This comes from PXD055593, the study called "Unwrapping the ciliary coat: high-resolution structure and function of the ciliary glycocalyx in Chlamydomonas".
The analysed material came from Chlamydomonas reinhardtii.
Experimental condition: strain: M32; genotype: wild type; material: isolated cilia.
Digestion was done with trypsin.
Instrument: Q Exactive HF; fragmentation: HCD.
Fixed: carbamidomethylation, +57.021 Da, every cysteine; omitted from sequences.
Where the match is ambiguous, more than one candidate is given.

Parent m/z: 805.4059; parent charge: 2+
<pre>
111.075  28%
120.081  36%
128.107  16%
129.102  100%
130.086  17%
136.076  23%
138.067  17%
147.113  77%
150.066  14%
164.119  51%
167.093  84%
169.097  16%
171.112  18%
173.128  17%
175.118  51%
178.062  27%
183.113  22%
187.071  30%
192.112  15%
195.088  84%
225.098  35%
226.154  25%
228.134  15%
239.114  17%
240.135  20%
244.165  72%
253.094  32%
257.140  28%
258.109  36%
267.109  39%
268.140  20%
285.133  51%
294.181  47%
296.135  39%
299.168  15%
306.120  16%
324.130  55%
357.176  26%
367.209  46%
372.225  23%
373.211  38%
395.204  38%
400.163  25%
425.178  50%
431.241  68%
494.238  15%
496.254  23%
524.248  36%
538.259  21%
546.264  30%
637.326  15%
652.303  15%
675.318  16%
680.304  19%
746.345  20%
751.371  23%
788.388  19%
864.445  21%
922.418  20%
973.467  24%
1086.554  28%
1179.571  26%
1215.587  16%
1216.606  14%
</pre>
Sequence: VTGHELNLAEDHFK 0.99
Theoretical neutral mass: 1608.7896 Da | Mass error: +4.7 ppm | Cleavages seen: 10 of 13 | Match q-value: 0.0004 | Observed mass: 1608.797 Da
Peak annotations:
- 129.102: y1-H2O
- 147.113: y1
- 431.241: y3
- 324.130: int(GHE)
- 425.178: int(TGHE)
- 294.181: y2
- 367.209: a4
- 296.135: int(TGH)
- 395.204: b4
- 524.248: b5
- 120.081: immonium F
- 546.264: y4
- 1086.554: y9
- 1179.571: b11
- 357.176: int(ELN)
- 400.163: int(DHF)
- 973.467: y8
- 751.371: b7
- 183.113: b2-H2O
- 864.445: b8
- 240.135: b3-H2O
- 746.345: y6
- 173.128: a2
- 130.086: y1-NH3
- 1215.587: y10
- 675.318: y5
- 306.120: int(GHE-H2O)
- 494.238: int(HELN)
- 637.326: b6
- 299.168: int(NLA)